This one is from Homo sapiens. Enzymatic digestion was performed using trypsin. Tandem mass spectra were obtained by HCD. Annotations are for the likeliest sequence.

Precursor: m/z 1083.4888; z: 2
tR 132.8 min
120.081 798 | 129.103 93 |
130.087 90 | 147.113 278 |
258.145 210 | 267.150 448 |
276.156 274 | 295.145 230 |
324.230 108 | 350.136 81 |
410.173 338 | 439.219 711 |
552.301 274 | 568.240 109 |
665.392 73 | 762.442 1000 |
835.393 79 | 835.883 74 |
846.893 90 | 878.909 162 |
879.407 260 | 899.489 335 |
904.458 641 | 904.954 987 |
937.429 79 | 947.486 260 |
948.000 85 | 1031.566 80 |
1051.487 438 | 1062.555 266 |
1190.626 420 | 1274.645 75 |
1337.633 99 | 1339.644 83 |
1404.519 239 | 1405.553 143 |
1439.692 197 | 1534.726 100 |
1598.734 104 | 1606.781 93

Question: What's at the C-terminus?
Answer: K (lysine).

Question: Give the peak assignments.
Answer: 762.442 y6+ | 120.081 imm. F | 439.219 y3+ | 267.150 a2+ | 1051.487 p-CH4SO++ | 1190.626 y10+ | 410.173 b3+ | 899.489 y7+ | 147.113 y1+ | 276.156 y2+ | 552.301 y4+ | 1062.555 y8+ | 879.407 y15++ isotope | 1404.519 b12+ | 295.145 b2+ | 258.145 y2-H2O+ | 878.909 y15++ | 568.240 b5+ | 324.230 internal PLL | 1598.734 y13+ | 1337.633 y11+ | 129.103 y1-H2O+ | 130.087 y1-NH3+ | 350.136 internal FDS | 835.393 y14++ | 665.392 y5+

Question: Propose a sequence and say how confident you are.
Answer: FFDSAC(cam)TM(ox)GAYHPLLYEK - 99%